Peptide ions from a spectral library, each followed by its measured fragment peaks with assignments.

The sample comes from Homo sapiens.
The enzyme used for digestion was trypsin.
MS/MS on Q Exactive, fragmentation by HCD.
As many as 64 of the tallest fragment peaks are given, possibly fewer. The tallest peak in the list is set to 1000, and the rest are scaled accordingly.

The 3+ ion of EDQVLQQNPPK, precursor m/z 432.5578
101.071 / 419 (imm(Q))
102.055 / 134 (a_1)
110.071 / 61
120.081 / 83
129.066 / 131
129.102 / 292 (y_1-18)
130.086 / 108 (y_1-17)
136.075 / 112
147.112 / 264 (y_1)
158.092 / 42
175.119 / 145
181.060 / 73
183.113 / 84
199.071 / 45
200.139 / 43
201.123 / 48
205.089 / 55
211.107 / 59
213.602 / 46
226.155 / 67 (y_2-18)
227.066 / 160 (b_2-18)
240.097 / 58
242.150 / 73 (internal LQ)
243.108 / 42 (internal QN)
244.092 / 148 (internal DQ)
244.165 / 353 (y_2)
260.196 / 136
272.172 / 66
297.179 / 49
323.207 / 54 (y_3-18)
327.130 / 61
337.114 / 65
341.218 / 1000 (y_3)
347.187 / 47
354.140 / 76
355.124 / 596 (b_3-18)
356.713 / 103
373.135 / 451 (b_3)
393.213 / 55
409.171 / 88
426.197 / 137
426.585 / 155
437.166 / 46
438.233 / 95 (y_4-17)
444.208 / 76 (a_4)
454.192 / 157 (b_4-18)
454.313 / 70
455.260 / 154 (y_4)
472.203 / 233 (b_4)
513.296 / 54
525.288 / 119
565.308 / 49
566.291 / 149 (y_5-17)
569.836 / 100
583.315 / 124 (y_5)
585.287 / 53 (b_5)
618.363 / 50
640.376 / 99
676.337 / 45
677.325 / 113
693.365 / 47
694.350 / 259 (y_6-17)
695.345 / 72
711.376 / 116 (y_6)
Reliability: confident, 99%

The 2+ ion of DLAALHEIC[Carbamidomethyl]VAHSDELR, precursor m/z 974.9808
108.328 / 129
108.384 / 135
110.071 / 266 (imm(H))
129.102 / 165
136.075 / 43
147.112 / 97
175.119 / 238 (y_1)
201.123 / 90 (a_2)
229.118 / 157 (b_2)
243.133 / 45 (internal EI)
251.150 / 44 (internal LH)
267.108 / 105 (internal HE)
288.202 / 229 (y_2)
300.155 / 524 (b_3)
303.112 / 42
303.884 / 111
364.164 / 44
371.192 / 641 (b_4)
380.192 / 104 (internal LHE)
417.245 / 271 (y_3)
456.281 / 44 (a_5)
484.277 / 163 (b_5)
532.271 / 48 (y_4)
576.243 / 47
593.339 / 146 (a_6)
619.304 / 190 (y_5)
621.333 / 359 (b_6)
722.382 / 47 (a_7)
733.344 / 847 (y_12(2+))
750.375 / 605 (b_7)
756.361 / 267 (y_6)
789.884 / 357 (y_13(2+))
825.404 / 221 (y_14(2+))
827.399 / 417 (y_7)
860.925 / 236 (y_15(2+))
863.460 / 191 (b_8)
873.832 / 43
902.339 / 41
917.464 / 216 (y_16(2+))
920.883 / 88
926.371 / 59
926.466 / 238 (y_8)
934.418 / 106
935.367 / 46
941.436 / 46
945.466 / 41
957.370 / 71
965.978 / 295 (prec-18(2+))
966.473 / 411 (prec-17(2+))
995.487 / 39
1023.489 / 100 (b_9)
1086.496 / 830 (y_9)
1122.560 / 110 (b_10)
1193.592 / 141 (b_11)
1199.578 / 872 (y_10)
1310.614 / 114 (y_11-18)
1328.623 / 1000 (y_11)
1330.654 / 92 (b_12)
1465.680 / 977 (y_12)
1532.710 / 122 (b_14)
1578.765 / 161 (y_13)
1649.810 / 40 (y_14)
1661.763 / 50 (b_15)
1774.839 / 49 (b_16)
Reliability: confident, 99%